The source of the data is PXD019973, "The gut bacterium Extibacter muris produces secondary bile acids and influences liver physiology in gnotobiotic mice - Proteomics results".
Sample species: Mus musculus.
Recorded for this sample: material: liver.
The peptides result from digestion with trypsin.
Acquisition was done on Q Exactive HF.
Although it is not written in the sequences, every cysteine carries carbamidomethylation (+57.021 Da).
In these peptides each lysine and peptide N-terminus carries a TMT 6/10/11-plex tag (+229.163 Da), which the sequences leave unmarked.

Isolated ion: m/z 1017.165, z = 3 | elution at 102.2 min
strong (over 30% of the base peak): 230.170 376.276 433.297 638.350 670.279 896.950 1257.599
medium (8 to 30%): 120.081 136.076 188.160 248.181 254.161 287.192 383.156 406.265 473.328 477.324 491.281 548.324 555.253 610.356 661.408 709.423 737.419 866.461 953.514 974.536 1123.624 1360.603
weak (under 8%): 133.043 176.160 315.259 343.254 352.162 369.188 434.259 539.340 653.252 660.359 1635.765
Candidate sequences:
* GFGFVEFEDPRDADDAVYELDGK: almost certain, 99%
Modifications: only the fixed ones | Molecular formula: C132[13C]8H203N29[15N]2O45 | Monoisotopic mass: 3048.4758 Da | Share of listed intensity explained: 79% | Backbone bonds with an ion: 13 of 22 | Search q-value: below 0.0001 | Species: Mus musculus | Measured neutral mass: 3048.473 Da | Order not fixed by the main ion series: F7-D9, P10-D15, A16-V17, Y18-E19
Peak annotations: {"120.081": "Imm-F", "136.076": "Imm-Y", "230.170": "tag ion", "254.161": "PR internal", "287.192": "b1", "369.188": "DPR internal", "376.276": "y1", "406.265": "a2", "433.297": "y2", "434.259": "b2", "491.281": "b3", "548.324": "y3", "555.253": "PRDAD internal", "610.356": "a4", "638.350": "b4", "661.408": "y4", "670.279": "PRDADD internal", "709.423": "a5", "737.419": "b5", "866.461": "b6", "896.950": "y14(2+)", "953.514": "y6", "1123.624": "y8", "1257.599": "b9"}